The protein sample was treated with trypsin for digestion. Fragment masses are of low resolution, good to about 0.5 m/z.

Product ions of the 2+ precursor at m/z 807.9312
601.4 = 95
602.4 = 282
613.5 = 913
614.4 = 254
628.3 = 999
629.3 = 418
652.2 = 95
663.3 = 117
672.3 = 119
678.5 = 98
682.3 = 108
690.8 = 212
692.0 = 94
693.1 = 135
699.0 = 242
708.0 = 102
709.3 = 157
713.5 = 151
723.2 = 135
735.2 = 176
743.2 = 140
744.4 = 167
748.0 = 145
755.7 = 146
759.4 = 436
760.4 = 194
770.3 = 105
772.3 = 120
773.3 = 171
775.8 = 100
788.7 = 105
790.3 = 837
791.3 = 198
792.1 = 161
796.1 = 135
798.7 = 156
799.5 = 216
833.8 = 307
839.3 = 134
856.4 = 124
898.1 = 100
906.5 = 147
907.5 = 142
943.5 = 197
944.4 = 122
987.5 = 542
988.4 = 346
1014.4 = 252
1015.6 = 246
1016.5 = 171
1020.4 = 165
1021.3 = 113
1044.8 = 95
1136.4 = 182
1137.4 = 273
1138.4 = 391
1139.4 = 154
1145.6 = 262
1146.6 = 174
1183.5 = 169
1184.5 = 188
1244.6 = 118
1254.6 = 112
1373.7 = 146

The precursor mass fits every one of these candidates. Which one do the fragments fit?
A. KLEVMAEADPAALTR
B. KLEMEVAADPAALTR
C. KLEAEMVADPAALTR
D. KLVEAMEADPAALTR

Result: A, KLEVMAEADPAALTR.

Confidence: very high
Fragment assignments:
* 628.3 = y6
* 943.5 = y9
* 1014.4 = y10
* 1145.6 = y11
* 1244.6 = y12
* 1373.7 = y13
* 601.4 = b5
* 672.3 = b6
* 987.5 = b9
* 629.3 = y6 M+1
* 944.4 = y9 M+1
* 988.4 = b9 M+1
* 1146.6 = y11 M+1